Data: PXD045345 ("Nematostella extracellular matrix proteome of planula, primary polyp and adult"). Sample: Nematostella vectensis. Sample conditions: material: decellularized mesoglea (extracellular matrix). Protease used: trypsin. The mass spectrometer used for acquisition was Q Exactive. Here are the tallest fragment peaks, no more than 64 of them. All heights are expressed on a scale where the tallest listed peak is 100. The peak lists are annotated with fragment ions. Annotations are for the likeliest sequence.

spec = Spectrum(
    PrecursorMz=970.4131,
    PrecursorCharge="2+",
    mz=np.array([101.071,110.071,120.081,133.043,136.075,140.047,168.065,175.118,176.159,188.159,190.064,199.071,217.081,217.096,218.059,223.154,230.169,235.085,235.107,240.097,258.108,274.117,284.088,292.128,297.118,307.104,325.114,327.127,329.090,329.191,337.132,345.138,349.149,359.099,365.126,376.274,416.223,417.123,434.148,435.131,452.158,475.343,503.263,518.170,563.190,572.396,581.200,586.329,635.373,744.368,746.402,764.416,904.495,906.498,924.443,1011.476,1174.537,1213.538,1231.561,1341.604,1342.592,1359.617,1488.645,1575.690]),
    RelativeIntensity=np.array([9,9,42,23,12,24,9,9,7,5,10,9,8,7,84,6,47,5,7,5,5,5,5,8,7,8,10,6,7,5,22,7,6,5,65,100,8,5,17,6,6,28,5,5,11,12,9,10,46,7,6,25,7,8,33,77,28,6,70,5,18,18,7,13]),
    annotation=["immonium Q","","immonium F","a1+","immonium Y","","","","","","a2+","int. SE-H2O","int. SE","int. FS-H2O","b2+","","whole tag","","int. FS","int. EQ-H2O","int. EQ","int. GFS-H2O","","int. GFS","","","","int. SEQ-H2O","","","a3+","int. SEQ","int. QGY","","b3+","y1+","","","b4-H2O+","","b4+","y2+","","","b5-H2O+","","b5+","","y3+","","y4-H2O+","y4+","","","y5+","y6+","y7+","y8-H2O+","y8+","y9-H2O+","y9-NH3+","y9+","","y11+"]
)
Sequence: C[Carbamidomethyl]GFSEQGYSC[Carbamidomethyl]EC[Carbamidomethyl]VK[TMT6plex]
Confidence: 0.99
PTMs: carbamidomethylation on C1, carbamidomethylation on C10, carbamidomethylation on C12 and a TMT 6/10/11-plex tag on K14 | Chemical formula: C77[13C]4H123N20[15N]O28S3 | Theoretical neutral mass: 1938.8113 Da | Error: +0.2 ppm | Share of listed intensity explained: 82% | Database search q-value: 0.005 | Protein's organism: Nematostella vectensis | Neutral mass: 1938.812 Da